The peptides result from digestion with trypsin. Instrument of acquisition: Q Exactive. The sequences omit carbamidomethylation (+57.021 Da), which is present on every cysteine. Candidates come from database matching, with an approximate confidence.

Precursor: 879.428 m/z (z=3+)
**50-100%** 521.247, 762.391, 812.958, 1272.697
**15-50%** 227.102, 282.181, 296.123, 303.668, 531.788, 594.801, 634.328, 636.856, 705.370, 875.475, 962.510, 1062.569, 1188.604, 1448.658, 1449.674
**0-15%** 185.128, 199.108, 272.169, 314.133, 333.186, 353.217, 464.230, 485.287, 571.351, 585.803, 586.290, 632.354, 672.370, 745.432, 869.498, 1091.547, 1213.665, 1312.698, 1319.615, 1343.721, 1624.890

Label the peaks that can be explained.
333.186 [y3 +ASR] | 464.230 [y4 +M] | 521.247 [y5 +G] | 634.328 [y6 +I] | 705.370 [y7 +A] | 762.391 [y8 +G] | 875.475 [y9 +L] | 962.510 [y10 +S] | 1091.547 [y11 +E] | 1188.604 [y12 +P] | 594.801 [y12++] | 485.287 [b4] | 632.354 [b5 +F] | 745.432 [b6 +L] | 1319.615 [b12] | 1448.658 [b13 +E] | 585.803 [y12-H2O++] | 586.290 [y12-NH3++] | 185.128 [AI internal] | 199.108 [EP-CO internal] | 227.102 [EP internal] | 296.123 [PES-H2O internal] | 314.133 [PES internal] | 1449.674 [b13 isotope]

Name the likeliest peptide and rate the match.
1) KVWAFLGDGETDEPESLGAIGMASR	firm, 99%

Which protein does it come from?
Pyruvate dehydrogenase E1 component (aceE_3, A0AAE8NJW9, Burkholderia cepacia), residues 231 to 255; it is shared, with other genes numbering 3.